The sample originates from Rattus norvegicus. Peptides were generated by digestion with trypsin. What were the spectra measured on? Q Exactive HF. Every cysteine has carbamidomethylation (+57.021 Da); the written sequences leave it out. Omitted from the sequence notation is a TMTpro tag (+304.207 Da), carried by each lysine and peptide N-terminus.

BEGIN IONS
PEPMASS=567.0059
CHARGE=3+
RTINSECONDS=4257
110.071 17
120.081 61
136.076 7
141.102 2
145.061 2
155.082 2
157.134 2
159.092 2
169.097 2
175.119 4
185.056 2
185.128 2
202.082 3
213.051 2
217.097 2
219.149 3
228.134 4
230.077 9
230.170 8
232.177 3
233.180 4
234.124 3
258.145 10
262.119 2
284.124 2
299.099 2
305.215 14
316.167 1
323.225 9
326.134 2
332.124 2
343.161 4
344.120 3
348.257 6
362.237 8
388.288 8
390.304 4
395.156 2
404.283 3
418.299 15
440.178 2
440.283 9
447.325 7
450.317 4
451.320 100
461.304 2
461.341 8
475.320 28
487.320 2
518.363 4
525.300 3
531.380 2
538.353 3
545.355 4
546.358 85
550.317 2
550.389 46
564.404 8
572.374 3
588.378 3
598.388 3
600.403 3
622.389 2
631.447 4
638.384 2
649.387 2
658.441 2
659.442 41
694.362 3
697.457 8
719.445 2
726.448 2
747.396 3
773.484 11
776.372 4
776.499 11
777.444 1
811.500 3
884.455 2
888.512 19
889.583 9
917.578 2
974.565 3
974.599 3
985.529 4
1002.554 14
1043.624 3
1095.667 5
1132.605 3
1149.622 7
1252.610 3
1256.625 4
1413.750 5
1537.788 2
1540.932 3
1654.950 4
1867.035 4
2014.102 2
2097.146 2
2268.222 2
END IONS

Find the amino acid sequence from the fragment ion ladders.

The precursor appears at m/z 567.0059 with charge 3+; its neutral mass is 1697.996 Da.

y series, reading in from the C-terminus, initial value water plus a proton (19.018):
y1 451.320: +432.302 = K(+304.21)
y2 550.389: +99.069 = V
y3 697.457: +147.068 = F
y4 811.500: +114.043 = N
The gap from the last y ion to the whole peptide (MH+) is 887.50, which corresponds to a gap, not read here

b fragments, read from the N-terminus, starting with one proton (1.007):
b1 362.237: +361.230 = G with the terminal +304.21
b2 475.320: +113.083 = L/I
b3 546.358: +71.038 = A
b4 659.442: +113.084 = L/I
b5 773.484: +114.042 = N
b6 888.512: +115.028 = D
b7 1002.554: +114.042 = N
b8 1149.622: +147.068 = F
How far from the last b ion to MH+ minus water? 531.37 = perhaps K(+304.21) + V (order unknown)

This spectrum was matched to GIALNDNFVK, which has a computed mass of 1697.996 Da. Note that the steps do not separate L from I.

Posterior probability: 0.99
Fragment annotation: 451.32 [y1]; 546.36 [b3]; 120.08 [imm. F]; 550.39 [y2]; 659.44 [b4]; 475.32 [b2]; 888.51 [b6]; 305.22 [intact tag]; 1002.55 [b7]; 773.48 [b5]; 230.08 [internal ND]; 362.24 [b1]; 697.46 [y3]; 447.33 [a2]; 1149.62 [b8]; 228.13 [internal LN]; 985.53 [b7-NH3]; 343.16 [internal LND]; 631.45 [a4]; 518.36 [a3]; 344.12 [internal NDN]; 1132.61 [b8-NH3]; 974.57 [a7]; 234.12 [internal NF-CO]; 202.08 [internal ND-CO]; 811.50 [y4]; 262.12 [internal NF]; 157.13 [internal IA-CO]; 185.13 [internal IA]